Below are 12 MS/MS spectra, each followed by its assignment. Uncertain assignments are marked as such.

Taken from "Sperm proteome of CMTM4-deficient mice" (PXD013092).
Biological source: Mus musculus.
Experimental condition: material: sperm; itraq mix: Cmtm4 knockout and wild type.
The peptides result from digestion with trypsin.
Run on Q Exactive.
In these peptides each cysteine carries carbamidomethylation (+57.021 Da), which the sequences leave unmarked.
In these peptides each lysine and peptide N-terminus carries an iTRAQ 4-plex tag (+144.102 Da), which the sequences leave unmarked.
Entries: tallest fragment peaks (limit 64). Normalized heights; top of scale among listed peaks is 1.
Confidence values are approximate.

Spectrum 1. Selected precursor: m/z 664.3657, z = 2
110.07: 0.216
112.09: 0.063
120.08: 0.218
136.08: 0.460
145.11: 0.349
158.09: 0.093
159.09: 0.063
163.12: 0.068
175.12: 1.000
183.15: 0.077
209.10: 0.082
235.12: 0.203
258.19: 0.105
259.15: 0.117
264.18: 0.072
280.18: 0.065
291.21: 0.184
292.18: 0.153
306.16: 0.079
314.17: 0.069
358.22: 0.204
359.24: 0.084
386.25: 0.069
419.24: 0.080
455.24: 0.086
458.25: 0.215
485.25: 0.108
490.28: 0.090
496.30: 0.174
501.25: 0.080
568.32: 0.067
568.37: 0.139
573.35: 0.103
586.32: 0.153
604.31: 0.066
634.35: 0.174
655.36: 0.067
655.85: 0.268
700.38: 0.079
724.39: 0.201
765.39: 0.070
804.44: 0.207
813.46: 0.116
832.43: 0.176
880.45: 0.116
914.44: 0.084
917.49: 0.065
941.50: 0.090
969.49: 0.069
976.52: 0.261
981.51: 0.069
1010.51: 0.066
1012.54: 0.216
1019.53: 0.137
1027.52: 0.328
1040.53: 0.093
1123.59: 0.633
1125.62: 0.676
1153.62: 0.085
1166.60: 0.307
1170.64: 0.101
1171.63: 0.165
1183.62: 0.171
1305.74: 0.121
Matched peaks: y1 at 175.12, y3 at 359.24, y4 at 496.30, b1 at 292.18, b2 at 455.24, b3 at 568.32, b5 at 832.43, b6 at 969.49, b6^2+ at 485.25, b7 at 1040.53, b8 at 1153.62, y1-17 at 158.09, y8-17 at 1019.53, a1 at 264.18, a5 at 804.44, a6 at 941.50, a7 at 1012.54, a8 at 1125.62, precursor-18^2+ at 655.36, precursor-17^2+ at 655.85, immonium H at 110.07, immonium R-17 at 112.09, immonium F at 120.08, immonium Y at 136.08, cleaved tag at 145.11
Proposed peptides: {"FYLLEHAIR + a sodium ion in place of a proton (+21.982 Da) (site open)": 0.90}

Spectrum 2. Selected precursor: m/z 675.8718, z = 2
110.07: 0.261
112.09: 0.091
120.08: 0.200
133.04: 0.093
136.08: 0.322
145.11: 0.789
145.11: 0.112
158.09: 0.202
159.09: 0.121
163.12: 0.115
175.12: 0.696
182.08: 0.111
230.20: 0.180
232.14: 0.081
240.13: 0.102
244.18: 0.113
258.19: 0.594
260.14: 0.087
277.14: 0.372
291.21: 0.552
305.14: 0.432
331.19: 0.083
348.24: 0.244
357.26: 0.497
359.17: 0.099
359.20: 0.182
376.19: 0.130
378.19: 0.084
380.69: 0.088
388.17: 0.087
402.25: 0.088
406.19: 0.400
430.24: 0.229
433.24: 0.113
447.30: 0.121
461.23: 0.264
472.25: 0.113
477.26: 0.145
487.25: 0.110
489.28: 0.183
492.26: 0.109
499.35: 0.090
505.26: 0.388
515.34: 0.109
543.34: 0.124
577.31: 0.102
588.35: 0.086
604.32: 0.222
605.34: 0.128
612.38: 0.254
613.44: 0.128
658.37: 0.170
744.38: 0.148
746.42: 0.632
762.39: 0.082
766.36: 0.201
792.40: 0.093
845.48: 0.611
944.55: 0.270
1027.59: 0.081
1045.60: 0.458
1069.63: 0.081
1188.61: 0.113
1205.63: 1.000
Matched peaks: y1 at 175.12, y2 at 232.14, y4 at 376.19, y5 at 489.28, y6 at 588.35, y8 at 746.42, y9 at 845.48, y10 at 944.55, y11 at 1045.60, b1 at 305.14, b2 at 406.19, b3 at 505.26, b4 at 604.32, b6 at 762.39, y1-17 at 158.09, y4-17 at 359.17, y5-17 at 472.25, y11-18 at 1027.59, b2-18 at 388.17, b3-18 at 487.25, b6-18 at 744.38, a1 at 277.14, a2 at 378.19, a3 at 477.26, immonium R-17 at 112.09, immonium C(cam) at 133.04, cleaved tag at 145.11
Proposed peptides: {"CTVVASVLGSGR via the M+1 peak": 0.99}

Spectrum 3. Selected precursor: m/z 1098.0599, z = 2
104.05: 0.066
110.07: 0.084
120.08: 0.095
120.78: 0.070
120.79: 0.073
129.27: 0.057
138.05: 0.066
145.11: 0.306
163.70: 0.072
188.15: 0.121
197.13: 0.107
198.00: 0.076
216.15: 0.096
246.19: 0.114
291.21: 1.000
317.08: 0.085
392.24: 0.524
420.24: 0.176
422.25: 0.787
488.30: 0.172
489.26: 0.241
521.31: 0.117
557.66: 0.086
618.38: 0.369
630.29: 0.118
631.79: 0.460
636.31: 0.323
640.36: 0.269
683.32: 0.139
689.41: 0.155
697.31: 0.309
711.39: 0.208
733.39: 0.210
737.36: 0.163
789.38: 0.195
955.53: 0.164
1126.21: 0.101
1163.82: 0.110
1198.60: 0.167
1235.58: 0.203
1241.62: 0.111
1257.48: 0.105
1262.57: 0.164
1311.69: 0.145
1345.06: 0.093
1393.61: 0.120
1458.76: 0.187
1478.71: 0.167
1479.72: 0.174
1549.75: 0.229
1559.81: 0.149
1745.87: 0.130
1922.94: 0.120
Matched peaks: y1 at 291.21, y2 at 422.25, y4 at 618.38, y5 at 689.41, y9 at 1198.60, y10 at 1311.69, y11 at 1458.76, y12 at 1559.81, y15 at 1922.94, b1 at 216.15, b3 at 420.24, b5 at 636.31, b6 at 737.36, b10 at 1262.57, b11 at 1393.61, b4-18 at 489.26, a1 at 188.15, a3 at 392.24, PV internal at 197.13, immonium M at 104.05, immonium F at 120.08, cleaved tag at 145.11
Proposed peptides: {"AGFSETFLNEMIAPVMK plus a sodium ion in place of a proton (+21.982 Da), site not determined": 0.90}

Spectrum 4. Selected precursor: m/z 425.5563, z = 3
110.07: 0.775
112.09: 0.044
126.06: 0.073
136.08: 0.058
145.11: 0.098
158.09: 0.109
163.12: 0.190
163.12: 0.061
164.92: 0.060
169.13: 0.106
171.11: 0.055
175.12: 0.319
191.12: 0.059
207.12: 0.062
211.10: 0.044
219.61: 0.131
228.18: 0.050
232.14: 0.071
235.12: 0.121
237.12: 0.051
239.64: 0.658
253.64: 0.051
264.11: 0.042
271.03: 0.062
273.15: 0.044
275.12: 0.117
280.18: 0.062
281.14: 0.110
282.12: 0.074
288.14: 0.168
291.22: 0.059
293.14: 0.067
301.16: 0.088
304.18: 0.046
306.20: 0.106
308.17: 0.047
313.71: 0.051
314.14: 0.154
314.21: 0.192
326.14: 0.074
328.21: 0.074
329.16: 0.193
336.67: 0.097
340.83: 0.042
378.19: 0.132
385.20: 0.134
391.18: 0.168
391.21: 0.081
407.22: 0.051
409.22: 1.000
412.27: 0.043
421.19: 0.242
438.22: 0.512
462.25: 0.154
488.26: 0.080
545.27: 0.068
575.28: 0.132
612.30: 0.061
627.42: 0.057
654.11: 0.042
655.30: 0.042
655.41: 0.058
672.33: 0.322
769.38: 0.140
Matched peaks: y1 at 175.12, y2 at 232.14, y3 at 301.16, y4 at 438.22, y4^2+ at 219.61, y5 at 575.28, y5^2+ at 288.14, y6 at 672.33, y6^2+ at 336.67, y7 at 769.38, y7^2+ at 385.20, b1 at 308.17, b2 at 409.22, y1-17 at 158.09, y4-17 at 421.19, y4-17^2+ at 211.10, y6-17 at 655.30, b2-18 at 391.21, b3-18 at 488.26, a1 at 280.18, PH-28 internal at 207.12, PH internal at 235.12, HS[-18.0106]G internal at 264.11, HH internal at 275.12, immonium H at 110.07, immonium R-17 at 112.09, immonium Y at 136.08, cleaved tag at 145.11
Proposed peptides: {"YTPPPHHS[-18.0106]GR": 0.90}

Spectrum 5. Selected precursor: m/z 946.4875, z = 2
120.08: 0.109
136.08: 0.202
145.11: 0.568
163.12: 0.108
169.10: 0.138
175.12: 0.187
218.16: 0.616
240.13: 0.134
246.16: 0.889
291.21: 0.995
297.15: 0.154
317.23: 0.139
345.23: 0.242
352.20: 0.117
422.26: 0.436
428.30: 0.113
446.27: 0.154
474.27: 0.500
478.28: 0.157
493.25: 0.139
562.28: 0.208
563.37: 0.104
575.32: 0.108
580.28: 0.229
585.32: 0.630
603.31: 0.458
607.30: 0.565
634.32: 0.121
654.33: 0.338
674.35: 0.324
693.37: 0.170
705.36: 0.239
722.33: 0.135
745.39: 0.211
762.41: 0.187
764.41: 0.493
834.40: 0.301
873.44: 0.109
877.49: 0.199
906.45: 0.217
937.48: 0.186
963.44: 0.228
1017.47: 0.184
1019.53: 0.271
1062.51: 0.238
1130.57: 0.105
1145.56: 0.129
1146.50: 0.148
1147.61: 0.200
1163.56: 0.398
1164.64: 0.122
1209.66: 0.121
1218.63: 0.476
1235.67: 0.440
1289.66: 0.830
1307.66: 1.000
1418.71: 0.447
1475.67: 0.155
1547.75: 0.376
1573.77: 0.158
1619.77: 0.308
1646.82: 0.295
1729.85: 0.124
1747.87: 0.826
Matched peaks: y1 at 291.21, y2 at 422.26, y3 at 585.32, y4 at 722.33, y6 at 906.45, y7 at 1019.53, y9 at 1218.63, y10 at 1289.66, y11 at 1418.71, y12 at 1547.75, y13 at 1646.82, b1 at 246.16, b2 at 345.23, b3 at 474.27, b4 at 603.31, b5 at 674.35, b6 at 745.39, b7 at 873.44, b11 at 1307.66, y8-17 at 1130.57, a1 at 218.16, a2 at 317.23, a3 at 446.27, a4 at 575.32, precursor-18^2+ at 937.48, immonium Y at 136.08, cleaved tag at 145.11
Proposed peptides: {"TVEEAAQLALDYMK with a sodium ion in place of a proton (+21.982 Da) (unlocalised)": 0.90}

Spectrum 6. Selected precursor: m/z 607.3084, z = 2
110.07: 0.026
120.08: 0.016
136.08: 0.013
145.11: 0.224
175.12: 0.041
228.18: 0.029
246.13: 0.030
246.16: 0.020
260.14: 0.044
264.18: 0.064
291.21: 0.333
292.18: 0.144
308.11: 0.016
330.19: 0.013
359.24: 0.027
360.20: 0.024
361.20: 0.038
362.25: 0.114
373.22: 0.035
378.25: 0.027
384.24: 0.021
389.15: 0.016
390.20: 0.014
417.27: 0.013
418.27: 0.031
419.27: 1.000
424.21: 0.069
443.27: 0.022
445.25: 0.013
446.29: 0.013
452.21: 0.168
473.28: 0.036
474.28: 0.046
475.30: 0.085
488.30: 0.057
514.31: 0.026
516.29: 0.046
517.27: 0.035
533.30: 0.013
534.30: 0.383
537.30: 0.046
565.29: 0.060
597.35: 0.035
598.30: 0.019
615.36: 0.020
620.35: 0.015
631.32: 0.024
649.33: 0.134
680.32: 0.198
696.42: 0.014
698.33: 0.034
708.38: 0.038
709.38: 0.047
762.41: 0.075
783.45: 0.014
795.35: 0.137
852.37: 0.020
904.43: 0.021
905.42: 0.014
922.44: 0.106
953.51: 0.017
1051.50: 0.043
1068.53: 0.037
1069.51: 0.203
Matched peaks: y1 at 291.21, y2 at 362.25, y3 at 419.27, y4 at 534.30, y5 at 649.33, y6 at 762.41, y7 at 922.44, b1 at 292.18, b2 at 452.21, b3 at 565.29, b4 at 680.32, b5 at 795.35, b6 at 852.37, y4-18 at 516.29, y4-17 at 517.27, y5-18 at 631.32, y7-18 at 904.43, y7-17 at 905.42, a1 at 264.18, a2 at 424.21, a3 at 537.30, precursor-18^2+ at 598.30, CLD internal at 389.15, immonium F at 120.08, cleaved tag at 145.11
Proposed peptides: {"FCLDN[+0.9840]GAK": 0.99}

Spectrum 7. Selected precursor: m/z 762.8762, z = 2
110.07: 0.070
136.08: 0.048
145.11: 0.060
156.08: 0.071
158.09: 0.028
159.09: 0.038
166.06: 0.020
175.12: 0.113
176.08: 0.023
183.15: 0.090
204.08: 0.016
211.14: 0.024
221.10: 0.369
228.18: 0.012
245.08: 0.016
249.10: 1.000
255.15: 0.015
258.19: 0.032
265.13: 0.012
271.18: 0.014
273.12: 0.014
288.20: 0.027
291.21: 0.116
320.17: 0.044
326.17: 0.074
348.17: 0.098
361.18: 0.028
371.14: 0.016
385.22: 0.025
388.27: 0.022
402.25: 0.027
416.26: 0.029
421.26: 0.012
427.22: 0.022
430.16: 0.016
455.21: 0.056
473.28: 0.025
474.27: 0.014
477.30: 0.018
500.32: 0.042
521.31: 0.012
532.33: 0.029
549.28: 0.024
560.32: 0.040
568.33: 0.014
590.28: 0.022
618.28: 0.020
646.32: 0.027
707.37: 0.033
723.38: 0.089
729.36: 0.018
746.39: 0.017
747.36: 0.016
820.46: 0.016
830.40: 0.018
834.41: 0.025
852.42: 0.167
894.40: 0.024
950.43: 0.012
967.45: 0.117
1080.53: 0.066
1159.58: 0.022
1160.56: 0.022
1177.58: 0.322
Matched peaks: y1 at 156.08, y2 at 255.15, b2 at 361.18, b3 at 474.27, b5 at 646.32, b6 at 747.36, b7 at 894.40, b6-18 at 729.36, b7-64 at 830.40, immonium H at 110.07, immonium Y at 136.08, cleaved tag at 145.11
Proposed peptides: {"TDIGDTM[+15.9949]VYLVH via the M+1 peak": 0.70}

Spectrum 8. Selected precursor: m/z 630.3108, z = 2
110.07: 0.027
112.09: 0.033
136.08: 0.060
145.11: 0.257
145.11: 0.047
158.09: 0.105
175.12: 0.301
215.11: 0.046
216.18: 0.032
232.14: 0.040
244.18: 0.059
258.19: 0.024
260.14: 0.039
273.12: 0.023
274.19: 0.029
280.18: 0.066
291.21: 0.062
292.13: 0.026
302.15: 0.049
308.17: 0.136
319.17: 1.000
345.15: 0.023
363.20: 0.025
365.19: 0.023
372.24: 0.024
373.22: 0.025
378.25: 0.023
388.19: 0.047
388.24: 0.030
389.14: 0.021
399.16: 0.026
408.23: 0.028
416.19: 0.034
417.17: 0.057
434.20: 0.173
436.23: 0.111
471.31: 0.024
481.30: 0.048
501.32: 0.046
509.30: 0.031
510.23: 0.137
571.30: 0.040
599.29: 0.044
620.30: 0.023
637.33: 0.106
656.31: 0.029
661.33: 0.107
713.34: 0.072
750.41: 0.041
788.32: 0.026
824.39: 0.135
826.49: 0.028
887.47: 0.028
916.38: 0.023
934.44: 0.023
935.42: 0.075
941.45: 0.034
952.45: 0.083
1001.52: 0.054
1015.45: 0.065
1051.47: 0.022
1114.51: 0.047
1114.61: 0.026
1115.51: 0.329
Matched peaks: y1 at 175.12, y4 at 510.23, y6 at 788.32, y7 at 916.38, y8 at 1015.45, b1 at 244.18, b3 at 471.31, y1-17 at 158.09, y2-17 at 273.12, b7-17 at 952.45, a1 at 216.18, immonium R-17 at 112.09, immonium Y at 136.08, cleaved tag at 145.11
Proposed peptides: {"VVQYDGYDR via the M+1 peak": 0.99}

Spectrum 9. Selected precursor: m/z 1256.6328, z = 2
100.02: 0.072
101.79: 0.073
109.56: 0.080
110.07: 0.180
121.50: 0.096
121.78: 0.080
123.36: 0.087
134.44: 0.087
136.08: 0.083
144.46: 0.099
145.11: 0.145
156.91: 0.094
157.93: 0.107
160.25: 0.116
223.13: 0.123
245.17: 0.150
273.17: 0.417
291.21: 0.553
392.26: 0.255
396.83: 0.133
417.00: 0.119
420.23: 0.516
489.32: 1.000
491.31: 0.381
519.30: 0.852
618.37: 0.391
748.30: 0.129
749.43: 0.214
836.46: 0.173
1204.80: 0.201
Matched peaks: y1 at 291.21, y2 at 392.26, y3 at 489.32, y5 at 749.43, y6 at 836.46, b1 at 273.17, b2 at 420.23, b3 at 519.30, b4 at 618.37, a1 at 245.17, a3 at 491.31, immonium H at 110.07, immonium Y at 136.08, cleaved tag at 145.11
Proposed peptides: {"QFVVFEGNHYFYSPYPTK via the M+1 peak": 0.98}

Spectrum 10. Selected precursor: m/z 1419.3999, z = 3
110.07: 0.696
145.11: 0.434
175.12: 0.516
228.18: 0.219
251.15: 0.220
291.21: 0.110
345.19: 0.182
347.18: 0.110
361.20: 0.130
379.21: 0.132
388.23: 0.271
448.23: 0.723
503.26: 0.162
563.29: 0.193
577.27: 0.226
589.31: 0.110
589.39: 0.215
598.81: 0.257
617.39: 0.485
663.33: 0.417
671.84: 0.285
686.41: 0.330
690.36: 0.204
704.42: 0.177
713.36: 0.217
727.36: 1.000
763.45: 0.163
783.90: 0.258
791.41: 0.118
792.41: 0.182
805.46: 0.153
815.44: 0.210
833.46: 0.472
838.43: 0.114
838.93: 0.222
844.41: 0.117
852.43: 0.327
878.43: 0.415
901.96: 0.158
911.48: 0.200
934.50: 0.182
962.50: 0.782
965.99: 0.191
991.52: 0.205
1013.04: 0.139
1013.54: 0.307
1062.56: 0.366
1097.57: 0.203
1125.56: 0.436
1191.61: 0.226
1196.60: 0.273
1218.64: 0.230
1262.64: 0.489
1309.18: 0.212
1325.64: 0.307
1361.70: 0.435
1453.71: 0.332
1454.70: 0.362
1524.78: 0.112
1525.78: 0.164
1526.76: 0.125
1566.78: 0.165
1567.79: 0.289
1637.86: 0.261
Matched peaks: y1 at 175.12, y2 at 361.20, y3 at 448.23, y4 at 577.27, y5 at 690.36, y6 at 791.41, y7 at 878.43, y8 at 991.52, y9 at 1062.56, y10 at 1191.61, y11 at 1262.64, y12 at 1361.70, y13 at 1524.78, y14 at 1637.86, y16^2+ at 1013.04, b2 at 345.19, b3 at 617.39, b4 at 704.42, b5 at 833.46, b6 at 962.50, b7 at 1125.56, b7^2+ at 563.29, b8 at 1196.60, b8^2+ at 598.81, b9 at 1325.64, b9^2+ at 663.33, b10 at 1453.71, b10^2+ at 727.36, b11 at 1566.78, b11^2+ at 783.90, b12^2+ at 852.43, b13^2+ at 901.96, b14^2+ at 965.99, b19^2+ at 1309.18, b4-18 at 686.41, b5-18 at 815.44, a3 at 589.39, a5 at 805.46, a6 at 934.50, a7 at 1097.57, LH internal at 251.15, QLH internal at 379.21, DK internal at 388.23, DKD internal at 503.26, immonium H at 110.07, cleaved tag at 145.11, y6 iso1 at 792.41, y16^2+ iso1 at 1013.54, b10 iso1 at 1454.70, y13 iso1 at 1525.78, b11 iso1 at 1567.79
Proposed peptides: {"AEKSEEYAEQLHVQLADKDLYVAEALSTLESWR via the M+2 peak": 0.99}

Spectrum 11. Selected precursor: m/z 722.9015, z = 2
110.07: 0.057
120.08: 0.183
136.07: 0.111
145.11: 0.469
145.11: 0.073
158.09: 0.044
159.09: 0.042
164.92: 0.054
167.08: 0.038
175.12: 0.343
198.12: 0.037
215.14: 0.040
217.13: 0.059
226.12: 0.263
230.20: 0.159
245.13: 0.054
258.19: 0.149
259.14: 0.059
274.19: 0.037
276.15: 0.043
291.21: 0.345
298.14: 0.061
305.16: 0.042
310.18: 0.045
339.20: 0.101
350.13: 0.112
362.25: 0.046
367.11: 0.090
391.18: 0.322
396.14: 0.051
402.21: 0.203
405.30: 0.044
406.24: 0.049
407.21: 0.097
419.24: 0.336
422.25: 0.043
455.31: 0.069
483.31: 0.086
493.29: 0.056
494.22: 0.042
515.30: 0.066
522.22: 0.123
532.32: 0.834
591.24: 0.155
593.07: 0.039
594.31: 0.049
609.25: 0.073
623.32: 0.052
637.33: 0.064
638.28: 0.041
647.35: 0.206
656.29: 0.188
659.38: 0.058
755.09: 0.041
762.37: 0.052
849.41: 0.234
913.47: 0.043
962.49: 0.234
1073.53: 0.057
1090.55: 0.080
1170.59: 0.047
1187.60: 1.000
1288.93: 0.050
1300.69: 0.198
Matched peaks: y1 at 175.12, y3 at 419.24, y4 at 532.32, y5 at 647.35, y6 at 762.37, y7 at 849.41, y8 at 962.49, y9 at 1090.55, y10 at 1187.60, y10^2+ at 594.31, b1 at 258.19, b3 at 483.31, b7 at 913.47, y1-17 at 158.09, y2-17 at 305.16, y3-17 at 402.21, y4-17 at 515.30, y9-17 at 1073.53, a1 at 230.20, a3 at 455.31, PQ-28 internal at 198.12, PF-28 internal at 217.13, PQ internal at 226.12, PF internal at 245.13, PQL internal at 339.20, PQLSDD internal at 656.29, immonium F at 120.08, cleaved tag at 145.11
Proposed peptides: {"LPQLSDDIPFR": 0.99}

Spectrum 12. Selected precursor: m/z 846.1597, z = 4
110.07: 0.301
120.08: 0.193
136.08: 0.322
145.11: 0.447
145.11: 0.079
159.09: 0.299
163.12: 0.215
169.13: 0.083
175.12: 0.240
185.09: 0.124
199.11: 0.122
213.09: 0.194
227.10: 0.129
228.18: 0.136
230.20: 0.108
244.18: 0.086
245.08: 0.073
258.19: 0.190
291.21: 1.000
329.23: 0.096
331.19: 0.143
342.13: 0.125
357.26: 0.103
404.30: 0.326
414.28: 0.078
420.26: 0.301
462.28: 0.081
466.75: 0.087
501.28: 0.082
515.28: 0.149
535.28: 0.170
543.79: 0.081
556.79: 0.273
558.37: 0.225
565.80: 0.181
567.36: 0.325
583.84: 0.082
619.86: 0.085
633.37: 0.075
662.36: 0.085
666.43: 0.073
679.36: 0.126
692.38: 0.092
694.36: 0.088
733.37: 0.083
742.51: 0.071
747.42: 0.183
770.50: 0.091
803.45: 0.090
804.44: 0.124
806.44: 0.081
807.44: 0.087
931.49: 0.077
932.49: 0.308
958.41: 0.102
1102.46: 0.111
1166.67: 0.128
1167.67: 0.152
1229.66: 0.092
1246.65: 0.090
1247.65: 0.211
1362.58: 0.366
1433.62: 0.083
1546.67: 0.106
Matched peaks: y1 at 291.21, y2 at 404.30, y3 at 567.36, y4 at 666.43, b4 at 803.45, b5 at 932.49, b5^2+ at 466.75, b6^2+ at 515.28, b7^2+ at 565.80, b8 at 1229.66, b9^2+ at 679.36, b7-18^2+ at 556.79, EDP internal at 342.13, immonium Y at 136.08, immonium W at 159.09, cleaved tag at 145.11
Proposed peptides: {"KEQEEPTVQWMEDPDPEDENVYLK via the M+1 peak": 0.85}